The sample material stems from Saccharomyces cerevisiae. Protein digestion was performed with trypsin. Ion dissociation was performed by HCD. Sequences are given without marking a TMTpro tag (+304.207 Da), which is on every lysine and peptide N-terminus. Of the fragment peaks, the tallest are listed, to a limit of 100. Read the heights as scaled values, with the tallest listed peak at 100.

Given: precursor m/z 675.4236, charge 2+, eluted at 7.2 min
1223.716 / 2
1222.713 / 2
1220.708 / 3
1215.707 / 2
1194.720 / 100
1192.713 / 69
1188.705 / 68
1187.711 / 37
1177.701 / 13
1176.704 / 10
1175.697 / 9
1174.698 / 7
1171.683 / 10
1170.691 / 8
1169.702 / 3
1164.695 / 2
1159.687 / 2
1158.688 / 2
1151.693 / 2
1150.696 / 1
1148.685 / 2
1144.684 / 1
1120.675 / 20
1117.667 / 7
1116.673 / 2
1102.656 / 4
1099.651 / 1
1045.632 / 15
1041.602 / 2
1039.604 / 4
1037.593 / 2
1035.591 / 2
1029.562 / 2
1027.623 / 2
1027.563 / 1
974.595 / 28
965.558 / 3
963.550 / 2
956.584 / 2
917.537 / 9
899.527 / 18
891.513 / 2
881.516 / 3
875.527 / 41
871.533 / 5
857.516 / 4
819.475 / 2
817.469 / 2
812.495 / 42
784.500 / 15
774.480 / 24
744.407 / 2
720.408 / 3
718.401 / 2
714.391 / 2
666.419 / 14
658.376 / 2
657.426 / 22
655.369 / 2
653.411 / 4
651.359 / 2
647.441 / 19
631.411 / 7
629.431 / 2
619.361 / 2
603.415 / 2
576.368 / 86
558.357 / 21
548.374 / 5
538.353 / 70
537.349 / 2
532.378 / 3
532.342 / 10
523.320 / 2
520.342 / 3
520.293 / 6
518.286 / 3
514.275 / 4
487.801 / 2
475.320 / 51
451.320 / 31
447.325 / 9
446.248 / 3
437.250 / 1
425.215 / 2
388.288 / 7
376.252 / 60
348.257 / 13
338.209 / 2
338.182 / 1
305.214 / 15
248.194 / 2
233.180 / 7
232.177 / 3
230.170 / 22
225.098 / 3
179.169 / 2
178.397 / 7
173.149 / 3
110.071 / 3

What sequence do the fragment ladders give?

The 2+ precursor at m/z 675.4236 corresponds to a neutral mass of 1348.833 Da.

y ladder as read from the C-terminus, with water plus a proton (19.018) as the base:
y1 451.320: +432.302 = K(+304.21)
y2 538.353: +87.033 = S
y4 774.480: +236.127 = a gap (could be H + V, in either order)
y5 875.527: +101.047 = T
y6 974.595: +99.068 = V
MH+ - last y ion: 375.24 = A with the terminal +304.21

The b ladder begins at 1.007 (a proton) and is read from the N-terminus:
b1 376.252: +375.245 = A with the terminal +304.21
b2 475.320: +99.068 = V
b3 576.368: +101.048 = T
b5 812.495: +236.127 = a gap (could be H + V, in either order)
b6 899.527: +87.032 = S
(MH+ - H2O) less the final b ion: 432.30 = K(+304.21)

Partial sequence: AVT<gap 236.127>SK.

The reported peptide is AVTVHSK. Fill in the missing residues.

236.127: VH, 236.127 by calculation
Its calculated mass is 1348.832 Da, and the precursor gives 1348.833.

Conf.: high
Peaks accounted for:
mz,ion
110.071,imm(H)
225.098,int HS
305.214,cleaved tag
338.182,int TVH
348.257,a1
376.252,b1
425.215,int TVHS
437.250,int VTVH
447.325,a2
451.320,y1
475.320,b2
487.801,y6(2+)
520.342,y2-H2O
538.353,y2
548.374,a3
558.357,b3-H2O
576.368,b3
657.426,b4-H2O
666.419,precursor-H2O(2+)
774.480,y4
784.500,a5
812.495,b5
857.516,y5-H2O
871.533,a6
875.527,y5
881.516,b6-H2O
899.527,b6
956.584,y6-H2O
974.595,y6